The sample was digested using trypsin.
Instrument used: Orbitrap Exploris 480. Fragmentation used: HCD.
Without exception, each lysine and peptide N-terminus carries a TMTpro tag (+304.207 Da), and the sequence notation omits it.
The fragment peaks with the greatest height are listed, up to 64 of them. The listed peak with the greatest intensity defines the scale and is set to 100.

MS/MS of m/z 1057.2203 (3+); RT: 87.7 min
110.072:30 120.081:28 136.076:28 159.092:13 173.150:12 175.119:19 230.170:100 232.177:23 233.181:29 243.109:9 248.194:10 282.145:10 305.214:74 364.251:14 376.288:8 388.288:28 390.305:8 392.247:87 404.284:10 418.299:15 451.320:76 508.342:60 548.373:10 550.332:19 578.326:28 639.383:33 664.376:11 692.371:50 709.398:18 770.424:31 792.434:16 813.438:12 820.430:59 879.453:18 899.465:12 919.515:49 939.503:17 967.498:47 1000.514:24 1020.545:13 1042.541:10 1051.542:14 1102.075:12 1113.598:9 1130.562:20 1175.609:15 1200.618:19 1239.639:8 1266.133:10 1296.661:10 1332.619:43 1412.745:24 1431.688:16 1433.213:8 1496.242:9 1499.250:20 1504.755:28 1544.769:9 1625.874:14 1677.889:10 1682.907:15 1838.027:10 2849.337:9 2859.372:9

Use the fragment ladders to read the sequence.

The precursor, m/z 1057.2203 with charge state 3+, has neutral mass 3168.639 Da.

y ladder, starting at 19.018 for water plus a proton, read from the C-terminus:
y1 451.320: +432.302 = K(+304.21)
y2 508.342: +57.022 = G
y3 639.383: +131.041 = M
y4 770.424: +131.041 = M
y5 899.465: +129.041 = E
y6 1000.514: +101.049 = T
y7 1113.598: +113.084 = L/I
y(n) 1412.745: +299.147 = a mass that would fit L/I + W
y(n) 1625.874: +213.129 = a mass that would fit G + R, or N + V
y(n) 1838.027: +212.153 = a mass that would fit L/I + V
MH+ exceeds the last y ion by 1331.62, corresponding to residues left unassigned

For the b series, read from the N-terminus and start from a proton (1.007):
b1 392.247: +391.240 = S with the terminal +304.21
b2 578.326: +186.079 = W
b3 692.371: +114.045 = N
b4 820.430: +128.059 = Q
b5 967.498: +147.068 = F
b6 1130.562: +163.064 = Y
b8 1332.619: +202.057 = a mass that would fit D + S
b9 1431.688: +99.069 = V
b10 1544.769: +113.081 = L/I

That gives SWNQFY[gap 202.057]VL[gap 213.129][gap 299.147]LTEMMGK; these steps do not settle the rest. I and L are not distinguished.

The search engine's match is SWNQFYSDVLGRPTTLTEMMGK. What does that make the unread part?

The gap of 202.057 is SD, calculated 202.059.
The gap of 213.129 is GR, calculated 213.123.
The gap of 299.147 is PTT, calculated 299.148.
Its calculated mass is 3168.623 Da, and the precursor gives 3168.639.

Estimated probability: 99%
Annotation:
  451.320 y1
  508.342 y2
  639.383 y3
  770.424 y4
  899.465 y5
  1000.514 y6
  1113.598 y7
  1412.745 y10
  1625.874 y12
  813.438 y12^2+
  1838.027 y14
  919.515 y14^2+
  1020.545 y16^2+
  1102.075 y17^2+
  1175.609 y18^2+
  1239.639 y19^2+
  1296.661 y20^2+
  392.247 b1
  578.326 b2
  692.371 b3
  820.430 b4
  967.498 b5
  1130.562 b6
  1332.619 b8
  1431.688 b9
  1544.769 b10
  879.453 b12^2+
  1200.618 b18^2+
  1266.133 b19^2+
  364.251 a1
  550.332 a2
  664.376 a3
  792.434 a4
  939.503 a5
  1051.542 p-17^3+
  243.109 internal NQ
  120.081 immonium F
  136.076 immonium Y
  159.092 immonium W
  305.214 tag ion